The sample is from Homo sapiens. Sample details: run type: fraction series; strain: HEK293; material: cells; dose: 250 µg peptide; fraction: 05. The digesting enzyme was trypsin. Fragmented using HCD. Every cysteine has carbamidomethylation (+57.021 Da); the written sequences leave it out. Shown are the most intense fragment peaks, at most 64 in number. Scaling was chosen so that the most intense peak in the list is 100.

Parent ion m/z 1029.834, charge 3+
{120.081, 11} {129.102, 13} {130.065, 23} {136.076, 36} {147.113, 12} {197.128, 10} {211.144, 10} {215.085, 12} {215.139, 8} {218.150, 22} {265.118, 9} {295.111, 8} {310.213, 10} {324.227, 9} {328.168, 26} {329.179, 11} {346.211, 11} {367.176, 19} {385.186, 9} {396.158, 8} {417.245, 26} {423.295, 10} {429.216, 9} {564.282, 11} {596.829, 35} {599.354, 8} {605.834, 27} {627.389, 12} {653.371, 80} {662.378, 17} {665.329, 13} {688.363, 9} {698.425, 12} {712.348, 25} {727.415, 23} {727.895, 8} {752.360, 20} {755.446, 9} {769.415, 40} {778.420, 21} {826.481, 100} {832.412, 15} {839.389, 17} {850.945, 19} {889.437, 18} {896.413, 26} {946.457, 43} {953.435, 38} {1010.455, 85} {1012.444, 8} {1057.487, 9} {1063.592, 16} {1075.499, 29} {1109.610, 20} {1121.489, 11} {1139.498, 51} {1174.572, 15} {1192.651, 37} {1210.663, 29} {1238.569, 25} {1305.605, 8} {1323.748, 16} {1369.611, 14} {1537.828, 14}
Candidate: VPLIGFAGAPWTLMTYMVEGGGSSTM[+15.9949]AQAK
Certainty: 95%
Mods: oxidation on M26; Formula: C138H215N33O41S3; Neutral mass: 3086.480 Da
Identified fragments:
ion	m/z
F immonium	120.081
y1-H2O	129.102
Y immonium	136.076
y1	147.113
b2	197.128
internal PL	211.144
internal TL	215.139
y2	218.150
internal TY	265.118
internal YM	295.111
b3	310.213
internal PLI	324.227
y3-NH3	329.179
y3	346.211
internal PWT-H2O	367.176
internal PWT	385.186
internal MTY	396.158
y4	417.245
b4	423.295
y5	564.282
internal PLIGFA	599.354
b6	627.389
y6	665.329
y7-CH4SO	688.363
b7	698.425
y7	752.360
b8	755.446
b9	826.481
y9-CH4SO	832.412
y8	839.389
y10-CH4SO	889.437
y9	896.413
y11-CH4SO	946.457
y10	953.435
y11	1010.455
y12-CH4SO	1075.499
b11	1109.610
y12-H2O	1121.489
y12	1139.498
y13-CH4SO	1174.572
b12-H2O	1192.651
b12	1210.663
y13	1238.569
y14-CH4SO	1305.605
b13	1323.748
y14	1369.611
b15-H2O	1537.828